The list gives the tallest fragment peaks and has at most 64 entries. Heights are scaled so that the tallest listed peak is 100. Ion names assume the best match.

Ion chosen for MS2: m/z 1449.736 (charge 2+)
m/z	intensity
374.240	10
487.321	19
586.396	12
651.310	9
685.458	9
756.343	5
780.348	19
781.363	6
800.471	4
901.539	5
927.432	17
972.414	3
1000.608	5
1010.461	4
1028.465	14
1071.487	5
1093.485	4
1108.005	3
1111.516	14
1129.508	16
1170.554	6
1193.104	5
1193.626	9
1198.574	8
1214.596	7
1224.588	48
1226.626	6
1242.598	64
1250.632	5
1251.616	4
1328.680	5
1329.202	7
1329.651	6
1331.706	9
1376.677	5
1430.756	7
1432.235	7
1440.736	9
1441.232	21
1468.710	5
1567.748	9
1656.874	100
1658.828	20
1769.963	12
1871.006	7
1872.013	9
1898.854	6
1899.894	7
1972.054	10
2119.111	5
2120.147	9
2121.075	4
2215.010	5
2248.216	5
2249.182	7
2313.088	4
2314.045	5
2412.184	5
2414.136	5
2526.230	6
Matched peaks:
- y3 +NLK, 374.24
- y4 +L, 487.32
- y5 +V, 586.40
- y6 +V, 685.46
- y8 +TD, 901.54
- y9 +V, 1000.61
- y12 +SED, 1331.71
- y13 +V, 1430.76
- y15 +PE, 1656.87
- y16 +I, 1769.96
- y17 +T, 1871.01
- y18 +T, 1972.05
- y19 +F, 2119.11
- y21++ +HE, 1193.10
- y22++ +D, 1250.63
- y24++ +GV, 1328.68
- b6, 651.31
- b7 +E, 780.35
- b8 +F, 927.43
- b9 +T, 1028.47
- b10 +T, 1129.51
- b11 +I, 1242.60
- b13 +PE, 1468.71
- b14 +V, 1567.75
- b17 +SED, 1898.85
- b21, 2313.09
- b22 +V, 2412.18
- b25++ +LNL, 1376.68
- b9-H2O, 1010.46
- b10-H2O, 1111.52
- b11-H2O, 1224.59
- p-H2O++, 1440.74
- p-NH3++, 1441.23
- y17 M+1, 1872.01
Assignment: IEGVDHEFTTIPEVSEDVTDVVLNLK 99%
Elemental formula: C128H204N30O46
Matched intensity: 76%
Bond coverage: 18 of 25
Source protein: DNA-directed RNA polymerase subunit alpha (rpoA, Q1D748)
Protein's organism: Myxococcus xanthus
Observed mass: 2897.457 Da
Order taken from the database: I1-E2, G3-V4, P12-E13, S15-D17, T19-D20, N24-L25

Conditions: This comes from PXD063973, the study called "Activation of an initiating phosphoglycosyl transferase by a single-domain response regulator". The material is from Myxococcus xanthus DK 1622. Conditions of this sample: strain: DK1622 background; material: cells. Proteins were cut into peptides with trypsin. Acquisition details: instrument Orbitrap Exploris 480, fragmentation HCD.